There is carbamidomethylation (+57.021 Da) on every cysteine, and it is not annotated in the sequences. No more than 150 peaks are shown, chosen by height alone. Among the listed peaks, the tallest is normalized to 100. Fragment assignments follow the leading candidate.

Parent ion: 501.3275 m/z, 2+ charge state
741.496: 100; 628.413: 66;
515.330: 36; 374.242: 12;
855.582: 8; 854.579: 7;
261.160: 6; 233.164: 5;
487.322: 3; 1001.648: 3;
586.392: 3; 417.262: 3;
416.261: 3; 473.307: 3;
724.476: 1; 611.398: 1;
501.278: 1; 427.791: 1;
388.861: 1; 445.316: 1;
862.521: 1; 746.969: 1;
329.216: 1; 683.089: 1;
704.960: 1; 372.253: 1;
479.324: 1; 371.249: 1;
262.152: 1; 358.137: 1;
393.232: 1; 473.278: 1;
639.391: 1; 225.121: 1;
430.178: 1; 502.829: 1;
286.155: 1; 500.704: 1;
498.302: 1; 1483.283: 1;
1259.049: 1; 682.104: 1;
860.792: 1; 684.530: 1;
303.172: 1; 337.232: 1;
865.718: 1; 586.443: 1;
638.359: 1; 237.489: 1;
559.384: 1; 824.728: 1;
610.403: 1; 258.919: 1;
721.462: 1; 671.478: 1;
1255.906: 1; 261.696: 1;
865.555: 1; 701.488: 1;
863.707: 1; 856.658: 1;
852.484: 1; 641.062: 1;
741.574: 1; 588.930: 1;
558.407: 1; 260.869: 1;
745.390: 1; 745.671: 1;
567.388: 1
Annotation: 303.172: y2 | 416.261: y3 | 515.330: y4 | 628.413: y5 | 741.496: y6 | 371.249: y6++ | 854.579: y7 | 427.791: y7++ | 261.160: b2 | 374.242: b3 | 487.322: b4 | 586.392: b5 | 286.155: y2-NH3 | 498.302: y4-NH3 | 611.398: y5-NH3 | 724.476: y6-NH3 | 233.164: a2 | 1001.648: prec
Suggested sequence: FLLLVLQR
Match probability: 90%
Lower-ranked matches: FIILVLQR, 5%
The sequence fits with Ile and with Leu.
PTMs: none
Precursor mass error: -2.9 ppm
Matched intensity: 85%
Bond coverage: 6 of 7
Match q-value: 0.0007
Observed mass: 1000.640 Da

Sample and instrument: Sample organism: Mus musculus. Digestion of the proteins employed trypsin. Data acquired on timsTOF Pro. Note that fragments of known charge are reported as if singly charged.